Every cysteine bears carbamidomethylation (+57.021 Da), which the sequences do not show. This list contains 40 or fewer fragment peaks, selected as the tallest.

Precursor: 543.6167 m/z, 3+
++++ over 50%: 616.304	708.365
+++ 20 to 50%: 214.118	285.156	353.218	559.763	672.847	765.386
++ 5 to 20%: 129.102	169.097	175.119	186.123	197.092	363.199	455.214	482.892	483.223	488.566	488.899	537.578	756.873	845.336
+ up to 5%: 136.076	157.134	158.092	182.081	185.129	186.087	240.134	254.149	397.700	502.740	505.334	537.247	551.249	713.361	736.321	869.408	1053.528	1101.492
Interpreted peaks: 175.119 = y1, 363.199 = y3, 502.740 = y9++, 559.763 = y10++, 616.304 = y11++, 672.847 = y12++, 708.365 = y13++, 765.386 = y14++, 214.118 = b2, 285.156 = b3, 158.092 = y1-NH3, 1101.492 = y10-NH3, 551.249 = y10-NH3++, 756.873 = y14-NH3++, 197.092 = b2-NH3, 186.123 = a2, 157.134 = AI-CO internal, 185.129 = AI internal, 186.087 = NA internal
Peptide: VNAIINSGPREDSTR
Confidence in the match: very high, 99%
Mods: none
Formula: C66H113N23O25
Calculated monoisotopic mass: 1627.8278 Da
Error: +0.3 ppm
Species: Homo sapiens
Cleavage: one end was not made by the enzyme

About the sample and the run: Sample from Homo sapiens. The peptides come from proteins digested with chymotrypsin. Instrument: Q Exactive, HCD.